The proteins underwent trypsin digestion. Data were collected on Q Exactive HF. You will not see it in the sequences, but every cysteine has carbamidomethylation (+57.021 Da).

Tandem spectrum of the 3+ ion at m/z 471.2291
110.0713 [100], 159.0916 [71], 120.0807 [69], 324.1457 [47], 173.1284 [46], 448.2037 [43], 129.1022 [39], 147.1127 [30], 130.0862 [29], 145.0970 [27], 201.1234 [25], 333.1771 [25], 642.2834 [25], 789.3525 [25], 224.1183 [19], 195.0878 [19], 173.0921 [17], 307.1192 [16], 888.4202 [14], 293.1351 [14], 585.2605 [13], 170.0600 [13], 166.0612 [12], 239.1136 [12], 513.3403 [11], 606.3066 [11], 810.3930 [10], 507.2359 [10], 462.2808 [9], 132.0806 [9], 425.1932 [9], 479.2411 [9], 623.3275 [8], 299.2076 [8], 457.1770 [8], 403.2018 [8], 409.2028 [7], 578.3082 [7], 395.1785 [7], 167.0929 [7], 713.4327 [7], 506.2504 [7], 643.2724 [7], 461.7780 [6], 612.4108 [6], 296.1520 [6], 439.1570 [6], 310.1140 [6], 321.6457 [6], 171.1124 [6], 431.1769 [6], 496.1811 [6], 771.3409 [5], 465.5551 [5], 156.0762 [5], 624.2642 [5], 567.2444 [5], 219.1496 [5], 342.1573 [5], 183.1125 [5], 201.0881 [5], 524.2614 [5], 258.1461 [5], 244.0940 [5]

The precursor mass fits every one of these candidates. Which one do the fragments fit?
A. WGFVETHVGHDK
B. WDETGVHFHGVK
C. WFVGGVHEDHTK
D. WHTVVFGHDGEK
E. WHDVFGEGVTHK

Selected: D, WHTVVFGHDGEK. Matched ions (b and y): 2 for A, 1 for B, 1 for C, 15 for D and 2 for E.

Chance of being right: 99%
Peak labels: 110.0713 immonium H, 159.0916 immonium W, 120.0807 immonium F, 324.1457 b2, 173.1284 TV-CO internal, 448.2037 y4, 129.1022 y1-H2O, 147.1127 y1, 130.0862 y1-NH3, 201.1234 TV internal, 333.1771 y3, 642.2834 y6, 789.3525 y7, 195.0878 GH internal, 888.4202 y8, 293.1351 y5²⁺, 585.2605 y5, 239.1136 HT internal, 425.1932 b3, 623.3275 b5, 409.2028 y11³⁺, 395.1785 y7²⁺, 167.0929 y3²⁺, 506.2504 b4-H2O, 296.1520 a2, 439.1570 HDGE internal, 310.1140 GHD internal, 321.6457 y6²⁺, 431.1769 y4-NH3, 771.3409 y7-H2O, 465.5551 prec-NH3³⁺, 342.1573 FGH internal, 183.1125 TV-H2O internal, 524.2614 b4, 258.1461 y2-H2O